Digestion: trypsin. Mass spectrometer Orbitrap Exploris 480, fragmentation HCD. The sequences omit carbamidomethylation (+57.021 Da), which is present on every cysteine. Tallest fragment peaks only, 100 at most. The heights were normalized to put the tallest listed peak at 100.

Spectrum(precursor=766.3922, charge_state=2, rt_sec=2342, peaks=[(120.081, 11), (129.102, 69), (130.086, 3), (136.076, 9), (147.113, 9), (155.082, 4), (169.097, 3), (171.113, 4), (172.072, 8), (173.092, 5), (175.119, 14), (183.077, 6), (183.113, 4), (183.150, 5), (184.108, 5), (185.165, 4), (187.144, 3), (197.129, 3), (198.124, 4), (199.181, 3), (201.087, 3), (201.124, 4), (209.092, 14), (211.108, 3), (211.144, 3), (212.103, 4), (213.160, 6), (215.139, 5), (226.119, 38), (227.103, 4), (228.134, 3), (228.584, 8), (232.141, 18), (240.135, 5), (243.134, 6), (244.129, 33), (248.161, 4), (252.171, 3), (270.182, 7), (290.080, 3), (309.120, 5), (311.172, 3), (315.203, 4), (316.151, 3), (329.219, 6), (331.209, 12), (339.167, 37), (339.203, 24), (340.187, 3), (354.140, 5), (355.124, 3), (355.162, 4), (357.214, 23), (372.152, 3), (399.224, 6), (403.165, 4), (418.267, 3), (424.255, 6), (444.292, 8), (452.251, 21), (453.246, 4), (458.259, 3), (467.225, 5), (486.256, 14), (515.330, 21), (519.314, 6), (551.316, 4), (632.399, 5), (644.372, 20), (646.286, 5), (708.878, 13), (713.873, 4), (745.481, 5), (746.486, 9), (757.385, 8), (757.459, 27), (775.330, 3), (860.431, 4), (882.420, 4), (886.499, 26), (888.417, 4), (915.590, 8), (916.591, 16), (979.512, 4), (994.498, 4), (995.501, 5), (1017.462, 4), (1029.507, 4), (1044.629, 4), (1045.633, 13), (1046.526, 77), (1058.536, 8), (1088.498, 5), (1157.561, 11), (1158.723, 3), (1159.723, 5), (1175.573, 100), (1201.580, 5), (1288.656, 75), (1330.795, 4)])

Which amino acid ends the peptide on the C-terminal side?
Arginine, symbol R.

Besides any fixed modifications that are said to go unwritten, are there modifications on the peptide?
None to report.

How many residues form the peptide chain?
Its length is 13 residues.

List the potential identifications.
DKLECELEALVGR
Chance of being right: 0.99

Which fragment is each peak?
y1 = 175.119; int(LV-CO) = 185.165; int(LV) = 213.160; int(LE-CO) = 215.139; b2-H2O = 226.119; b2-NH3 = 227.103; y2 = 232.141; int(LE) = 243.134; b2 = 244.129; int(LVG) = 270.182; int(EC) = 290.080; a3 = 329.219; y3 = 331.209; b3-H2O = 339.203; b3-NH3 = 340.187; b3 = 357.214; int(LEC) = 403.165; y4 = 444.292; a4 = 458.259; b4 = 486.256; y5 = 515.330; y6 = 644.372; b5 = 646.286; y12²⁺ = 708.878; prec-H2O²⁺ = 757.385; y7 = 757.459; b6 = 775.330; y8 = 886.499; b7 = 888.417; b8 = 1017.462; y9-NH3 = 1029.507; y9 = 1046.526; b9 = 1088.498; y10-H2O = 1157.561; y10 = 1175.573; b10 = 1201.580; y11 = 1288.656
Probable second peptide in the scan: EAGNLEGILLTGLTK/2 at m/z 764.93, with y1 = 147.113; b2 = 201.087; y2 = 248.161; b4 = 372.152; y4 = 418.267; y5 = 519.314; y6 = 632.399; y7 = 745.481; y9 = 915.590; y10 = 1044.629